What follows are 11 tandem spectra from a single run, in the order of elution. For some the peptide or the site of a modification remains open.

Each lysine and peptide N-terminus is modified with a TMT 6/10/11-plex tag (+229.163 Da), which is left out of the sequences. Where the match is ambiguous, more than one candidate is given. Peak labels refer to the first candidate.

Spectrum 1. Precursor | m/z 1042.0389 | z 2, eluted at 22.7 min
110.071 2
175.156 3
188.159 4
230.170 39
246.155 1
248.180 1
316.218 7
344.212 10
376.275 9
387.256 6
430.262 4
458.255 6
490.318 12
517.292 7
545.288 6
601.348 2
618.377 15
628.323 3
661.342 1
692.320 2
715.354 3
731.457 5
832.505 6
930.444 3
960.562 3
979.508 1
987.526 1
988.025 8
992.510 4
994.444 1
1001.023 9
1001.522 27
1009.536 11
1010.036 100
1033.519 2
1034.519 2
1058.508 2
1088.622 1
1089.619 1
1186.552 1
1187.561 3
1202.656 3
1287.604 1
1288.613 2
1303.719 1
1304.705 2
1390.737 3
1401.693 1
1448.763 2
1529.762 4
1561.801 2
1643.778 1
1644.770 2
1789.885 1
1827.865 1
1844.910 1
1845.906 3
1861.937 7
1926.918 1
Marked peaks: 230.170 cleaved tag | 316.218 a(1) | 344.212 b(1) | 376.275 y(1) | 430.262 a(2) | 458.255 b(2) | 490.318 y(2) | 517.292 a(3) | 545.288 b(3) | 601.348 y(3)-NH3 | 618.377 y(3) | 628.323 b(4)-CH4SO | 692.320 b(4) | 715.354 b(5)-CH4SO | 731.457 y(4) | 832.505 y(5) | 930.444 b(7)-CH4SO | 960.562 y(6) | 994.444 b(7) | 1009.536 prec-CH4SO^2 | 1010.036 prec-CH4SO^2 13C | 1058.508 b(8)-CH4SO | 1088.622 y(7) | 1089.619 y(7) 13C | 1202.656 y(8) | 1287.604 b(10)-CH4SO | 1288.613 b(10)-CH4SO 13C | 1303.719 y(9) | 1390.737 y(10)
Call: NNSM(ox)STNQQTIQNK as its M+1 isotope, 0.99
Explained intensity: 72%
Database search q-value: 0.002
Protein match: Uncharacterized protein (PF3D7_1036900, A0A143ZYL5)
Position in protein: 1452-1465

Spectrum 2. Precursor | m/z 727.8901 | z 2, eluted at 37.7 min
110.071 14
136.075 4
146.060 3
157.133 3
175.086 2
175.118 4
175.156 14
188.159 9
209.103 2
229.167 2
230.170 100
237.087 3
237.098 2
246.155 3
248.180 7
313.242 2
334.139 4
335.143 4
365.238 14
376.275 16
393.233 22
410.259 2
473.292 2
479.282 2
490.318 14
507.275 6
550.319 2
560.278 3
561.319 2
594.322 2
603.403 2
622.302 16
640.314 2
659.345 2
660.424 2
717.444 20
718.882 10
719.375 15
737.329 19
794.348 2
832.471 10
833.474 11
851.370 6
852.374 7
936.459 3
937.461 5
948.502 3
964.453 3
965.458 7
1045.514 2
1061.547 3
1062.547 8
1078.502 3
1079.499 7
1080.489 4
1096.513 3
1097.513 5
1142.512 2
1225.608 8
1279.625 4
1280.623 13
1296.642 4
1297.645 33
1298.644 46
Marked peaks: 136.075 imm. Y | 230.170 cleaved tag | 365.238 a(1) | 376.275 y(1) | 393.233 b(1) | 473.292 y(2)-NH3 | 479.282 a(2) | 490.318 y(2) | 507.275 b(2) | 603.403 y(3) | 622.302 b(3) | 660.424 y(4) | 717.444 y(5) | 737.329 b(4) | 794.348 b(5) | 832.471 y(6) | 833.474 y(6) 13C | 851.370 b(6) | 852.374 b(6) 13C | 936.459 a(7) | 937.461 a(7) 13C | 964.453 b(7) | 965.458 b(7) 13C | 1061.547 y(8) | 1062.547 y(8) 13C | 1078.502 b(8) | 1079.499 b(8) 13C
Call: YNDDGGINK as its M+1 isotope, 0.99
Explained intensity: 56%
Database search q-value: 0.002
Protein match: EMP1-trafficking protein (PF3D7_0730900, Q8IBF2)

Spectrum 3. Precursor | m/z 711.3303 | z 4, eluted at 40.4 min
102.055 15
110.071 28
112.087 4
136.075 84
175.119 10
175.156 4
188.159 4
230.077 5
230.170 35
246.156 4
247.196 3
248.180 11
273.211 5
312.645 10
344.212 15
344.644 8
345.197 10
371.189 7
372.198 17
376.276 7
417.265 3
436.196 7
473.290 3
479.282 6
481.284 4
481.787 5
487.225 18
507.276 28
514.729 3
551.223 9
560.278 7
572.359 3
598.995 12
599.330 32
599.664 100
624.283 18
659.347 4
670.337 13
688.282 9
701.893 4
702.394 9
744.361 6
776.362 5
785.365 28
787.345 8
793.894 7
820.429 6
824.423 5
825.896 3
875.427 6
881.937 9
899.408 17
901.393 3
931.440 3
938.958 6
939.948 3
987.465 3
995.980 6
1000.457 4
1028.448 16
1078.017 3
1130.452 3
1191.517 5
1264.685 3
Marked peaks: 102.055 imm. E | 110.071 imm. H | 112.087 imm. R-NH3 | 136.075 imm. Y | 175.119 y(1) | 230.077 int(DN) | 230.170 cleaved tag | 312.645 y(5)-CH4SO^2 | 344.212 b(1) | 344.644 y(5)^2 | 372.198 y(3)-CH4SO | 436.196 y(3) | 473.290 int(KD) | 479.282 a(2) | 487.225 y(4)-CH4SO | 507.276 b(2) | 551.223 y(4) | 572.359 int(VKD) | 624.283 y(5)-CH4SO | 670.337 b(3) | 688.282 y(5) | 744.361 y(10)-CH4SO^2 | 776.362 y(10)^2 | 785.365 b(4) | 787.345 y(6)-CH4SO | 793.894 y(11)-CH4SO^2 | 824.423 b(9)^2 | 825.896 y(11)^2 | 881.937 b(10)^2 | 899.408 b(5) | 901.393 y(7)-CH4SO | 938.958 b(11)^2 | 987.465 b(12)-NH3^2 | 995.980 b(12)^2 | 1000.457 a(6) | 1028.448 b(6) | 1130.452 y(9)-CH4SO | 1191.517 b(7)
Call: NYYDNEYVKDNNYHDM(ox)NR as its M+1 isotope, 0.99
Explained intensity: 65%
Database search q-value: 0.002
Protein match: ubiquitinyl hydrolase 1 (PF3D7_1408700, Q8IM09)
Position in protein: 1746-1763

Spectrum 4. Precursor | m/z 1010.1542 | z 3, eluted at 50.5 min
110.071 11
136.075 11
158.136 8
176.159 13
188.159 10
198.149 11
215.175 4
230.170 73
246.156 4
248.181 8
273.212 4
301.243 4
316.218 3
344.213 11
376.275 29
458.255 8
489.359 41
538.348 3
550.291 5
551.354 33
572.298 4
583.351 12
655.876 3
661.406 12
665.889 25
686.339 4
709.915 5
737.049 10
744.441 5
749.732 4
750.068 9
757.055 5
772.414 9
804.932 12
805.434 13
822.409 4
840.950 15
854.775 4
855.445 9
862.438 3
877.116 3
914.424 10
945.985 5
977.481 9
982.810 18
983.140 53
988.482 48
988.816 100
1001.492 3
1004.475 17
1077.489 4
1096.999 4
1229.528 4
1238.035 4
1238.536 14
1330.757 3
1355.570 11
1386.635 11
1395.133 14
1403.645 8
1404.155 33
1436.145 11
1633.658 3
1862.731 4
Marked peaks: 136.075 imm. Y | 230.170 cleaved tag | 316.218 a(1) | 344.213 b(1) | 376.275 y(1) | 458.255 b(2) | 489.359 y(2) | 551.354 y(6)-CH4SO^2 | 572.298 b(3) | 583.351 y(6)^2 | 661.406 y(4) | 686.339 b(4) | 744.441 y(5)-CH4SO | 914.424 b(6) | 988.482 prec-CH4SO^3 | 988.816 prec-CH4SO^3 13C | 1077.489 b(7) | 1355.570 b(9) | 1633.658 b(11) | 1862.731 b(13)
Call: NNNNNNYYDYDNDKM(ox)GDIK as its M+1 isotope, 0.98
Explained intensity: 50%
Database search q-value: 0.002
Protein match: Oocyst capsule protein (PF3D7_0419400, Q8I1P3)
Position in protein: 437-455

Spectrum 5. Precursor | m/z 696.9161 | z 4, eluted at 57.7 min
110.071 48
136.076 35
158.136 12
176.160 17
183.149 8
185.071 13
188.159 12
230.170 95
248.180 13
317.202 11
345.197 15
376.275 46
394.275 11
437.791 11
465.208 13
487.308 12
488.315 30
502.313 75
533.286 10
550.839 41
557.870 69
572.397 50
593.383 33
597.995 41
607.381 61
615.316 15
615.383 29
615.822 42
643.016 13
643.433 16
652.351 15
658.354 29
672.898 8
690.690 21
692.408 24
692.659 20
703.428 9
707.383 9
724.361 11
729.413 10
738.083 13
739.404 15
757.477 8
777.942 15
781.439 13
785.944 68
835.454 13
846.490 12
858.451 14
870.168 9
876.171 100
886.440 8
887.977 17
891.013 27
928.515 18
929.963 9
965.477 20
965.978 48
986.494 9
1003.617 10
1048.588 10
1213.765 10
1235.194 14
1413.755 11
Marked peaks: 230.170 cleaved tag | 317.202 b(1) | 376.275 y(1) | 394.275 b(3)^2 | 437.791 b(4)^2 | 502.313 b(5)^2 | 550.839 b(6)^2 | 557.870 y(6)^2 | 572.397 y(3) | 607.381 b(7)^2 | 615.383 y(7)^2 | 643.433 y(4) | 672.898 y(8)^2 | 692.408 prec-NH3^4 | 692.659 prec-NH3^4 13C | 738.083 b(14)^3 | 757.477 y(5) | 777.942 b(10)^2 | 785.944 y(10)^2 | 835.454 b(11)^2 | 891.013 y(12)^2 | 1003.617 b(5) | 1213.765 b(7)
Call: SLKSEPIPEDDKNAPVK as its M+1 isotope, 0.99
Explained intensity: 47%
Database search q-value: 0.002
Protein match: Protein disulfide-isomerase (PDI, Q9GRI2)
Position in protein: 341-357

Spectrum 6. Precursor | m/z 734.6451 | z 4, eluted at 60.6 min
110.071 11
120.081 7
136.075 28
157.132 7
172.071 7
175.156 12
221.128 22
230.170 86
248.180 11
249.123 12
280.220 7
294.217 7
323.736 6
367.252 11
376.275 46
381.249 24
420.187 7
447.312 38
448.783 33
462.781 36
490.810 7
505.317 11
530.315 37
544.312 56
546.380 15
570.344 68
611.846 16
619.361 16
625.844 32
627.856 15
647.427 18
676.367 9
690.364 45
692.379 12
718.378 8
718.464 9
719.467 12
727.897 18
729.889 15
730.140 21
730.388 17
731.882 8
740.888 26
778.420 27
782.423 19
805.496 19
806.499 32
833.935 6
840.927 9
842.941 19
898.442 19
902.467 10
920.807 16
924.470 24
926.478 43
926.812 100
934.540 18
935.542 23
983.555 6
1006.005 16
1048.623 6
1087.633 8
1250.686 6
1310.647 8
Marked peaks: 136.075 imm. Y | 230.170 cleaved tag | 294.217 b(1)^2 | 376.275 y(1) | 381.249 b(3)^2 | 462.781 b(4)^2 | 505.317 y(2) | 544.312 b(5)^2 | 570.344 y(5)^2 | 619.361 y(3) | 625.844 b(6)^2 | 627.856 y(6)^2 | 690.364 b(7)^2 | 692.379 y(7)^2 | 718.378 b(12)^3 | 727.897 y(8)^2 | 729.889 prec-H2O^4 | 730.140 prec-NH3^4 | 730.388 prec-NH3^4 13C | 731.882 b(8)-H2O^2 | 740.888 b(8)^2 | 778.420 y(9)^2 | 782.423 y(4) | 833.935 y(10)-H2O^2 | 840.927 b(10)^2 | 842.941 y(10)^2 | 898.442 b(11)^2 | 924.470 y(11)^2 | 1006.005 y(12)^2 | 1250.686 b(6)
Call: KSSYYYETAEDKYNEK as its M+1 isotope, 0.99
Explained intensity: 55%
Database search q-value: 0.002
Protein match: Chromodomain-helicase-DNA-binding protein 1 homolog, putative (PF3D7_1023900, Q8IJG6)
Position in protein: 882-897

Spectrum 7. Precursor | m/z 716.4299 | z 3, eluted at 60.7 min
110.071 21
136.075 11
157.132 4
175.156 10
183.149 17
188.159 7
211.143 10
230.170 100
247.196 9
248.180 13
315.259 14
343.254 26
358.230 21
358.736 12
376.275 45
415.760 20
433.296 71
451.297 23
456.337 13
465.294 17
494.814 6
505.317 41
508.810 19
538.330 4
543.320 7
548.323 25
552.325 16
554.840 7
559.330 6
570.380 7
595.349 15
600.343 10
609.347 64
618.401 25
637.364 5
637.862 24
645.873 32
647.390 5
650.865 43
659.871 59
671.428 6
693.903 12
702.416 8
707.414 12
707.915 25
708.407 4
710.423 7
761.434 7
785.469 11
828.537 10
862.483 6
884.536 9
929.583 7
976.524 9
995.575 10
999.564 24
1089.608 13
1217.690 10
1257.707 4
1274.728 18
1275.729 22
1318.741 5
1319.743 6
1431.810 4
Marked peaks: 183.149 int(LP-CO) | 211.143 int(LP) | 230.170 cleaved tag | 358.230 y(4)^2 | 358.736 b(2)^2 | 376.275 y(1) | 415.760 b(3)^2 | 465.294 b(4)^2 | 505.317 y(2) | 508.810 b(5)^2 | 543.320 b(6)-H2O^2 | 552.325 b(6)^2 | 600.343 b(7)-H2O^2 | 609.347 b(7)^2 | 618.401 y(3) | 650.865 b(8)-H2O^2 | 659.871 b(8)^2 | 707.414 b(9)-H2O^2 | 707.915 b(9)-H2O^2 13C | 710.423 prec-NH3^3 | 828.537 y(5) | 929.583 b(4) | 1217.690 b(7) | 1318.741 b(8) | 1319.743 b(8) 13C | 1431.810 b(9)
Call: KENVSSNTLPLEK as its M+1 isotope, 0.99
Explained intensity: 54%
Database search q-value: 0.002
Protein match: Copper-transporting ATPase (PF3D7_0904900, Q8I3A0)
Position in protein: 2423-2435

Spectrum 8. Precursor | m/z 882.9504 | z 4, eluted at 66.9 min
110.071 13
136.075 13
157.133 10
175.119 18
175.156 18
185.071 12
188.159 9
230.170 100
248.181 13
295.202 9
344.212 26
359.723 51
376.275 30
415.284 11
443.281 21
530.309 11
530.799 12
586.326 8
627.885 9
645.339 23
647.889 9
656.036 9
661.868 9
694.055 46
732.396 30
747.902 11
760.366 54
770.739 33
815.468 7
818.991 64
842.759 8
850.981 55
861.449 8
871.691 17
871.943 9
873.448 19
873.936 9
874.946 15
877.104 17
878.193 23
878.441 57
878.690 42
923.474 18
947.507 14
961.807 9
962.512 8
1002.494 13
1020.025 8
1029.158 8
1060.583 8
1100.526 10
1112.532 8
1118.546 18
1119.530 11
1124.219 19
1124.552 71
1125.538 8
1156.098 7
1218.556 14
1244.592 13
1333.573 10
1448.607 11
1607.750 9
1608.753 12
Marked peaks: 136.075 imm. Y | 175.119 y(1) | 230.170 cleaved tag | 295.202 y(3)^2 | 344.212 b(1) | 359.723 y(4)^2 | 415.284 a(2) | 443.281 b(2) | 530.309 b(3) | 530.799 y(7)^2 | 645.339 b(4) | 656.036 y(13)^3 | 694.055 y(14)^3 | 732.396 y(15)^3 | 747.902 y(11)^2 | 760.366 b(5) | 770.739 y(16)^3 | 815.468 y(5)-H2O | 842.759 y(18)^3 | 873.448 b(6) | 878.193 prec-H2O^4 | 878.441 prec-NH3^4 | 878.690 prec-NH3^4 13C | 923.474 y(20)^3 | 947.507 y(6) | 961.807 y(21)^3 | 1002.494 b(7) | 1029.158 y(23)^3 | 1060.583 y(7) | 1118.546 b(24)^3 | 1218.556 b(9) | 1333.573 b(10) | 1448.607 b(11)
Call: NVSDDIETDDDNNKGYTIINDEKGR as its M+1 isotope, 0.70; else NVSDDIETDDDN(deam)NKGYTIINDEKGR, 0.15; else NVSDDIETDDDNN(deam)KGYTIINDEKGR, 0.15
The extra dalton could be deamidation or an isotope peak.
Protein match: VAC14 domain-containing protein, putative (PF3D7_1225700, Q8I5G0)
Position in protein: 124-148

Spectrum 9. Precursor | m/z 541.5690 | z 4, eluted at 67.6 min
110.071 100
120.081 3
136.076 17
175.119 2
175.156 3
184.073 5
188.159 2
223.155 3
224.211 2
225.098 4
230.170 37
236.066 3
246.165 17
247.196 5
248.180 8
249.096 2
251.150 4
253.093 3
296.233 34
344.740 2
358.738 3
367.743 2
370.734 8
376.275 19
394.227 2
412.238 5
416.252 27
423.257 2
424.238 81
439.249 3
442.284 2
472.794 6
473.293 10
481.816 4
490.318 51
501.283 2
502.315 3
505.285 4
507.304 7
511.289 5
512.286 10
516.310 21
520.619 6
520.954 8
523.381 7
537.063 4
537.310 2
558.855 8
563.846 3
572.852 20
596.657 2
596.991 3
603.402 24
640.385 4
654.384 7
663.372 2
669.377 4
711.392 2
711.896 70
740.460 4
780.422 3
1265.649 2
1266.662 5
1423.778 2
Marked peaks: 110.071 imm. H | 136.076 imm. Y | 223.155 int(HL-CO) | 225.098 int(DH-CO) | 230.170 cleaved tag | 251.150 int(HL) | 253.093 int(DH) | 358.738 b(2)^2 | 370.734 y(4)^2 | 376.275 y(1) | 416.252 b(3)^2 | 472.794 b(4)^2 | 473.293 y(2)-NH3 | 490.318 y(2) | 507.304 b(5)-H2O^2 | 516.310 b(5)^2 | 520.619 b(9)^3 | 520.954 b(9)^3 13C | 537.063 prec-NH3^4 | 537.310 prec-NH3^4 13C | 563.846 b(6)-H2O^2 | 572.852 b(6)^2 | 603.402 y(3) | 654.384 b(7)^2 | 711.896 b(8)^2 | 740.460 y(4) | 780.422 b(9)^2
Call: KEDLSLYDHLNK as its M+1 isotope, 0.99
Explained intensity: 65%
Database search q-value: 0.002
Protein match: DNA-directed DNA polymerase (PF3D7_0630300, C6KTD8)
Position in protein: 126-137

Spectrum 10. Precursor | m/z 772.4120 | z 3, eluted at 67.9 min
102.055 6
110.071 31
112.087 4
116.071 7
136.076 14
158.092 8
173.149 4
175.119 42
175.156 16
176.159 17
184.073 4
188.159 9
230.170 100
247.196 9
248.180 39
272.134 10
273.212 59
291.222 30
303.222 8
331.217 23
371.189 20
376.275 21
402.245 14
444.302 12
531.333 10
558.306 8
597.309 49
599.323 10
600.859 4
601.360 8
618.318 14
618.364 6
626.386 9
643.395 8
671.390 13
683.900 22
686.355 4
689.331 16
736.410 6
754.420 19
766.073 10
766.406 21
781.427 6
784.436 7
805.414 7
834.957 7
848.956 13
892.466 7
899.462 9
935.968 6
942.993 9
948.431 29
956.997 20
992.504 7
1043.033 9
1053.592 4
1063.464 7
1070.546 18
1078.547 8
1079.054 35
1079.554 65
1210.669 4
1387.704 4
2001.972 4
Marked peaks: 102.055 imm. E | 112.087 imm. R-NH3 | 136.076 imm. Y | 158.092 y(1)-NH3 | 175.119 y(1) | 230.170 cleaved tag | 272.134 y(2)-NH3 | 303.222 a(1) | 331.217 b(1) | 402.245 y(3) | 444.302 b(2) | 531.333 b(3) | 618.318 y(5) | 618.364 b(4) | 626.386 b(7)^2 | 683.900 b(8)^2 | 766.073 prec-H2O^3 | 766.406 prec-NH3^3 | 781.427 b(5) | 784.436 b(10)^2 | 848.956 b(11)^2 | 892.466 b(12)^2 | 935.968 y(14)^2 | 948.431 y(8) | 956.997 b(13)^2 | 992.504 y(15)^2 | 1063.464 y(9) | 1070.546 b(15)^2
Call: TLSSYLKDSNESEINR as its M+1 isotope, 0.99
Explained intensity: 44%
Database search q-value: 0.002
Protein match: E3 ubiquitin-protein ligase CHIP (PF3D7_0707700, Q8IC12)
Position in protein: 801-816

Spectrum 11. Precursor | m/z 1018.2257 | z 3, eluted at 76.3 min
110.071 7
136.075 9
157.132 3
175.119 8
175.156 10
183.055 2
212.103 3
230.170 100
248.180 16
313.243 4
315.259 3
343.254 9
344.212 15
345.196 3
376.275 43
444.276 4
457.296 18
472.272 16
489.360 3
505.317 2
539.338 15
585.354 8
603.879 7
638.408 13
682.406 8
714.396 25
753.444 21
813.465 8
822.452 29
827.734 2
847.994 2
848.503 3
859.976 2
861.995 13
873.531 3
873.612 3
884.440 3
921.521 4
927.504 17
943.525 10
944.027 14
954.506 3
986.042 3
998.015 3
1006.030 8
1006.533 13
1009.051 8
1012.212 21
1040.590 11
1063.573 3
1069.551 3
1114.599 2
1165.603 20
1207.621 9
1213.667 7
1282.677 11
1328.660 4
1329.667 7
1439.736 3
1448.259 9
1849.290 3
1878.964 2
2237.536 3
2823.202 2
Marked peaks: 136.075 imm. Y | 212.103 int(PN) | 230.170 cleaved tag | 344.212 b(1) | 376.275 y(1) | 444.276 a(2) | 472.272 b(2) | 539.338 y(2) | 585.354 b(3) | 638.408 y(3) | 714.396 b(4) | 813.465 b(5) | 861.995 b(11)^2 | 927.504 b(6) | 943.525 b(12)^2 | 944.027 b(12)^2 13C | 954.506 y(6) | 1006.030 y(13)^2 | 1006.533 y(13)^2 13C | 1040.590 b(7) | 1165.603 y(8) | 1328.660 y(9) | 1329.667 b(19)-NH3^2
Call: NQLEVNLPNNKYPNSNDVYK as its M+2 isotope, 0.98
Explained intensity: 59%
Protein match: non-specific serine/threonine protein kinase (PF3D7_0302100, O77306)
Position in protein: 587-606

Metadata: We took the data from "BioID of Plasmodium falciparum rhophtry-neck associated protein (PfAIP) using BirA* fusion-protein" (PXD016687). The origin of the sample is Plasmodium falciparum. The study characterises the rhoptry protein ARO and its interacting protein AIP in Plasmodium falciparum and their role in red blood cell invasion. Proximity biotinylation (DiQ-BioID) was used: parasites expressing PfAIP-2xFKBP-GFP and a mCherry-FRB-BirA* ligase were split into rapalog-treated and untreated cultures, biotinylated proteins were enriched and compared by TMT labelling. Schizont-stage infected erythrocytes purified, lysed; streptavidin pull-down of biotinylated proteins, on-bead trypsin digestion, TMT6plex labelling and pooling; nanoLC C18 (HSS T3), Q Exactive Plus, positive DDA. The sample: material: schizont-infected erythrocytes; genotype: PfAIP-2xFKBP-GFP with mCherry-FRB-BirA* ligase; extract: streptavidin enrichment of biotinylated proteins; method: TMT labelling, nanoLC-MS/MS Q Exactive Plus, positive DDA; mixed samples: rapalog-treated and untreated. Peptides were generated by digestion with trypsin.